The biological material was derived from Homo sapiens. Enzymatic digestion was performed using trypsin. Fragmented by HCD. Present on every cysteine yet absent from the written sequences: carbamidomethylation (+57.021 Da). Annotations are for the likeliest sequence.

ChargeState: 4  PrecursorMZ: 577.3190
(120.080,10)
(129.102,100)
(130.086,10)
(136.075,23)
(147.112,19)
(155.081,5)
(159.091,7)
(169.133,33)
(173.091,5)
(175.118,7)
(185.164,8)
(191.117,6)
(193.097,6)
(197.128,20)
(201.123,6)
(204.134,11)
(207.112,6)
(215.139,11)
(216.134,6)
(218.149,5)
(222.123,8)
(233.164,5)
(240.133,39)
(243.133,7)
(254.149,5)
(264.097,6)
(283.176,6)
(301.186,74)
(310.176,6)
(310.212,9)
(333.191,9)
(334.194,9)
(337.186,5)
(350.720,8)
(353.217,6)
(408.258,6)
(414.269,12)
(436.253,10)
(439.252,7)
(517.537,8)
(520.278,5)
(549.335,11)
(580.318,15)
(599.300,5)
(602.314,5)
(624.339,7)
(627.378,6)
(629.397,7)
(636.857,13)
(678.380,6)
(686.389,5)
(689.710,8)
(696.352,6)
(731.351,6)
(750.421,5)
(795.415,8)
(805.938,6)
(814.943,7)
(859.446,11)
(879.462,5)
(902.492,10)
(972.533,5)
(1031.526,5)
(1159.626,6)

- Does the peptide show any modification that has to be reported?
  Yes, report cyclisation to pyroglutamate on the N-terminus.

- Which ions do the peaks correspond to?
  - y1 +K, 147.11
- y2 +G, 204.13
- y3 +P, 301.19
- y4 +I, 414.27
- y6 +SK, 629.40
- y7^2+ +A, 350.72
- y9 +SD, 902.49
- y10 +E, 1031.53
- y11 +K, 1159.63
- y11^2+, 580.32
- y12^2+ +I, 636.86
- y13^2+ +V, 686.39
- y14^2+ +Q, 750.42
- y15^2+ +E, 814.94
- y16^2+ +E, 879.46
- y17^3+ +L, 624.34
- y19^3+ +PV, 689.71
- y19^4+, 517.54
- b2 +[Gln->pyro-Glu]-QK, 240.13
- b3 +P, 337.19
- b4 +V, 436.25
- b5 +L, 549.34
- b6 +E, 678.38
- y1-H2O, 129.10
- y1-NH3, 130.09
- y3-H2O, 283.18
- y15-H2O^2+, 805.94
- b2-H2O, 222.12
- a4, 408.26
- internal PG, 155.08
- internal PV-CO, 169.13
- internal PV, 197.13
- internal LE-CO, 215.14
- internal SK, 216.13
- internal LE, 243.13
- internal PVL, 310.21
- internal PVLE, 439.25
- internal PVLEEQ, 696.35

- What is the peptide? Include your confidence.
  [Gln->pyro-Glu]-QKPVLEEQVIKESDASKIPGK
Match probability: 0.99